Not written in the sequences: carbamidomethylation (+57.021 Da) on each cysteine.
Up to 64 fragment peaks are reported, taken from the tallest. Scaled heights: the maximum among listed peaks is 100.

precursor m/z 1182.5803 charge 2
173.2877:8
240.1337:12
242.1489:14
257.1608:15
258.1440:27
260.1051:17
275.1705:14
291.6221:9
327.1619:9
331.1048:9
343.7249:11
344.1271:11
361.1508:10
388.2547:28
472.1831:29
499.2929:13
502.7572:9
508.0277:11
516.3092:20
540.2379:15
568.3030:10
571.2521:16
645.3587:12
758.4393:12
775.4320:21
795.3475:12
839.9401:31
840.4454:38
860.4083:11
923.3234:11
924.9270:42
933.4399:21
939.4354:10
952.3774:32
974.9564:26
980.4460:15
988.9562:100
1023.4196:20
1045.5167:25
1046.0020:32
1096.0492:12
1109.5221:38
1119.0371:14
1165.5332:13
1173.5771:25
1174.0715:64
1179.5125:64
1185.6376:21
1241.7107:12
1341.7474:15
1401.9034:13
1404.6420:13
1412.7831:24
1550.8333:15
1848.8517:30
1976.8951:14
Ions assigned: 275.1705: y2, 388.2547: y3, 516.3092: y4, 645.3587: y5, 758.4393: y6, 1185.6376: y10, 1341.7474: y11, 1412.7831: y12, 775.4320: y13^2+, 839.9401: y14^2+, 344.1271: b3, 472.1831: b4, 571.2521: b5, 952.3774: b8, 1023.4196: b9, 1179.5125: b10, 1404.6420: b12, 860.4083: b15^2+, 1848.8517: b16, 924.9270: b16^2+, 1976.8951: b17, 988.9562: b17^2+, 1045.5167: b18^2+, 1109.5221: b19^2+, 257.1608: y2-18, 258.1440: y2-17, 499.2929: y4-17, 795.3475: b14-17^2+, 980.4460: b17-17^2+, 1173.5771: precursor-18^2+, 1174.0715: precursor-17^2+, 242.1489: QL internal, 260.1051: MQ internal, 361.1508: TMQ internal, 840.4454: y14^2+ M+1
Peptide call: [-17.0265]-QTMQVDEHARPQTTLEQLQK
Posterior probability: 0.99
Modifications: cyclisation to pyroglutamate on the N-terminus
Chemical formula: C99H162N30O35S
Calculated mass: 2363.1540 Da
Precursor mass error: -3.3 ppm
Cleavages seen: 15 of 19
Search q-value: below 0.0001
Taxon: Homo sapiens
Measured neutral mass: 2363.146 Da
Stretches of unproven order: Q1-M3, P11-Q12

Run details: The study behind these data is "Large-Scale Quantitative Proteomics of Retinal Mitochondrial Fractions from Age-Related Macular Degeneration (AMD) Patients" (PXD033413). The sample derives from Homo sapiens. Conditions of this sample: material: retinal pigment epithelium, organelle-enriched fraction; clinical group: early AMD (Minnesota Grading System stage 2). Cleaved with trypsin. Which instrument? Orbitrap Fusion Lumos.